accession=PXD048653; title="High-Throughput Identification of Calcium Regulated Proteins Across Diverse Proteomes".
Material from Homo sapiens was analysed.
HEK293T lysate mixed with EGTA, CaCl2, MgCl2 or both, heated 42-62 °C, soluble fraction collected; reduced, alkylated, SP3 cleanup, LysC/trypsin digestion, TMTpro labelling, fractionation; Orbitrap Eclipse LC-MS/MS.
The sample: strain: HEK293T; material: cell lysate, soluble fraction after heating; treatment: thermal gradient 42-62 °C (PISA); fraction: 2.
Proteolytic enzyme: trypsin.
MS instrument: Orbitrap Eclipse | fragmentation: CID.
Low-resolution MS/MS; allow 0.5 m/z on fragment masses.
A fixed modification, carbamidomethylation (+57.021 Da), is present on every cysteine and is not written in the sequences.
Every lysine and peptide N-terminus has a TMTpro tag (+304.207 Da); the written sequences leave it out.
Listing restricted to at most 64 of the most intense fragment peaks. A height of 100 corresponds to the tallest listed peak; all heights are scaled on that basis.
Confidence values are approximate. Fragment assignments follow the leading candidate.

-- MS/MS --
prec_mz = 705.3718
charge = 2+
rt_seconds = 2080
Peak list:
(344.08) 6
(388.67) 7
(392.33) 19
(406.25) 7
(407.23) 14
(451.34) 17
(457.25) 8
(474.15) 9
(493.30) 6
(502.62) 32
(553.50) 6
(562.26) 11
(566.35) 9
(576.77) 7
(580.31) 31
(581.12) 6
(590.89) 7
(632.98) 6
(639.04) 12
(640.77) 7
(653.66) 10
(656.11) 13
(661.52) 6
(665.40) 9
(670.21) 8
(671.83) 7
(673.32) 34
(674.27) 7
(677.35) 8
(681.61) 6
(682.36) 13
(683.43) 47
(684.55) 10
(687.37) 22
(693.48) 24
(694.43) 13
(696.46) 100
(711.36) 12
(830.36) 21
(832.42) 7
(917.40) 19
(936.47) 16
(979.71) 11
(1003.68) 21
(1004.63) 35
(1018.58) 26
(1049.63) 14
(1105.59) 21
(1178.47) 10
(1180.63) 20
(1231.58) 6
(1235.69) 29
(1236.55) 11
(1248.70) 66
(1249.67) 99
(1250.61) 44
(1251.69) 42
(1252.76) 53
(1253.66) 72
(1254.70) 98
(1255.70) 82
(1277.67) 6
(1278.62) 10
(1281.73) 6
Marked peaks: 474.15 y4 | 830.36 y7 +MPQ | 917.40 y8 +S | 1018.58 y9 +T | 392.33 b1 +S | 493.30 b2 +T | 580.31 b3 +S | 711.36 b4 +M | 936.47 b6 +PQ | 1049.63 b7 +L | 1235.69 b9 +GE | 344.08 y3-NH3 | 457.25 y4-NH3 | 682.36 y6-NH3 | 562.26 b3-H2O | 693.48 b4-H2O | 683.43 a4 | 696.46 prec-H2O^2 | 581.12 b3 isotope | 694.43 b4-H2O isotope | 1236.55 b9 isotope
Proposed peptide: STSMPQLGER
Est. probability: 99%
Mods: only the fixed ones
Chemical formula: C52[13C]7H101N15[15N]2O20S
Monoisotopic mass: 1408.7305 Da
Precursor error: -1.0 ppm
Order not fixed by the main ion series: P5-Q6, G8-E9